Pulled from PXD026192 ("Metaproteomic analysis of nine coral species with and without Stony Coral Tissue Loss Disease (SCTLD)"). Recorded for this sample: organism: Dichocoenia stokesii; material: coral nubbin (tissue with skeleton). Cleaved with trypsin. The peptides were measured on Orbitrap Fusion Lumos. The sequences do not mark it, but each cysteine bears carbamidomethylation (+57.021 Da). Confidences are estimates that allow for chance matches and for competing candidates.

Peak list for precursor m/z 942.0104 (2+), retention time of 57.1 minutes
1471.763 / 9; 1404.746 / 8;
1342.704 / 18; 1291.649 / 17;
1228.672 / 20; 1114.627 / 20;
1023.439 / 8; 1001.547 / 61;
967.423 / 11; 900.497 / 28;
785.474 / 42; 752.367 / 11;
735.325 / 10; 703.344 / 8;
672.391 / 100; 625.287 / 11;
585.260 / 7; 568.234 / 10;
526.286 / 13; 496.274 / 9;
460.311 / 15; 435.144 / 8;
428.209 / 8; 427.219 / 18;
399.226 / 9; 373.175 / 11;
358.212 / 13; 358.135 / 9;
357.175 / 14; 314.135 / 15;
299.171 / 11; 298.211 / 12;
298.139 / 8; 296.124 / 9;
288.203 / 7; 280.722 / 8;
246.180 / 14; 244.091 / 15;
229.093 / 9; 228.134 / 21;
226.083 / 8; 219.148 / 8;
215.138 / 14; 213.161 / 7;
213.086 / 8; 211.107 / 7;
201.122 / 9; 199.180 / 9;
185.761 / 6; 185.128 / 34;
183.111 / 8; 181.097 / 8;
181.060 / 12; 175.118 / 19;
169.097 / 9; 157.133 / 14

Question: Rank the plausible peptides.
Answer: LALNENNLTDLPDTLVK [0.99]

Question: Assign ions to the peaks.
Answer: [(672.391, "y6"), (1001.547, "y9"), (785.474, "y7"), (185.128, "b2"), (900.497, "y8"), (228.134, "internal LN"), (1114.627, "y10"), (1228.672, "y11"), (1342.704, "y12"), (427.219, "internal TDLP"), (1291.649, "b12-NH3"), (244.091, "internal NE"), (460.311, "y4"), (314.135, "internal PDT"), (246.180, "y2"), (157.133, "a2"), (215.138, "internal LT"), (357.175, "internal LNE"), (526.286, "internal PDTLV"), (298.211, "b3"), (299.171, "internal ALN"), (229.093, "internal NN"), (296.124, "internal PDT-H2O"), (358.135, "internal NEN"), (1471.763, "y13"), (213.086, "internal PD"), (428.209, "internal ALNE"), (226.083, "internal NE-H2O"), (213.161, "internal LV")]